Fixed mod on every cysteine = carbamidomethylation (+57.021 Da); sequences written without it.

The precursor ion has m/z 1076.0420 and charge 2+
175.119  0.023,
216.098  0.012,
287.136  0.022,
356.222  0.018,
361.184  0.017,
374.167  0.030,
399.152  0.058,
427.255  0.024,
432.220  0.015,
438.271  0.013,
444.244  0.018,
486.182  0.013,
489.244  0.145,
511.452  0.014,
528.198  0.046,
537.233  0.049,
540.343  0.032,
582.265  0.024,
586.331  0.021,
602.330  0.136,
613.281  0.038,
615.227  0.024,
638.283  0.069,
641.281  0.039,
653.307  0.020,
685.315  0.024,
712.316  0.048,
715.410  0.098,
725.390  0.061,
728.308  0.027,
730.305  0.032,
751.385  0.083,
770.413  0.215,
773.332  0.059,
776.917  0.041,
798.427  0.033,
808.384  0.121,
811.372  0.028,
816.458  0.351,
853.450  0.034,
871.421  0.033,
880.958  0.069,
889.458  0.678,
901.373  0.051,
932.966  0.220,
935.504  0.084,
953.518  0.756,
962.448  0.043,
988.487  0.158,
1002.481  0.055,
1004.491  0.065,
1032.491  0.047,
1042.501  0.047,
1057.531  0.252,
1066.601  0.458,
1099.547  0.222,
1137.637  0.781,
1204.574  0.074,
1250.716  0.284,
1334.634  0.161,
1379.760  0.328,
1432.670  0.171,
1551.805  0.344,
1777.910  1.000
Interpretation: SAQSPEGDEIALHTLLGAGER
P(correct): 99%
Precursor error: +4.2 ppm; Bond coverage: 15 of 20; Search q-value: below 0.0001; Protein: SRS19C (BN1205_042280, B9QQ21); Location: 140-160; Species: Toxoplasma gondii; Residues the ladder does not order: S1-Q3, P5-E6, G7-D8, G19-E20
Interpreted peaks: 175.119 is y1; 216.098 is internal-QS; 287.136 is b3; 361.184 is y3; 374.167 is b4; 399.152 is internal-PEGD; 427.255 is internal-EIAL; 432.220 is y4; 489.244 is y5; 528.198 is internal-PEGDE; 602.330 is y6; 641.281 is internal-PEGDEI; 715.410 is y7; 816.458 is y8; 889.458 is y17^2; 932.966 is y18^2; 935.504 is y9-H2O; 953.518 is y9; 988.487 is y19-NH3^2; 1066.601 is y10; 1137.637 is y11; 1250.716 is y12; 1379.760 is y13; 1551.805 is y15; 1777.910 is y17

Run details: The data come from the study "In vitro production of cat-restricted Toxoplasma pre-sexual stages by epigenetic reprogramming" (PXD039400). Organisms in this study: Homo sapiens and Toxoplasma gondii RH. The study tests whether the transcription factors AP2XII-1 and AP2XI-2 repress merozoite genes in Toxoplasma tachyzoites. Human fibroblasts were infected with an RH strain in which both factors carry auxin-inducible degrons. The cells were treated with indole-3-acetic acid for 24, 32 or 48 h or mock-treated, and whole-proteome changes were measured in three biological replicates per condition. Experimental condition: strain: RH AP2XII-1 mAID / AP2XI-2 mAID; material: infected human foreskin fibroblast cells; genotype: AP2XII-1 and AP2XI-2 conditional double knockdown (auxin-inducible degron); treatment: indole-3-acetic acid (AP2 depletion); time: 48 h; medium: DMEM with 10% fetal bovine serum. Enzyme used for proteolysis: trypsin. Measured on Q Exactive HF.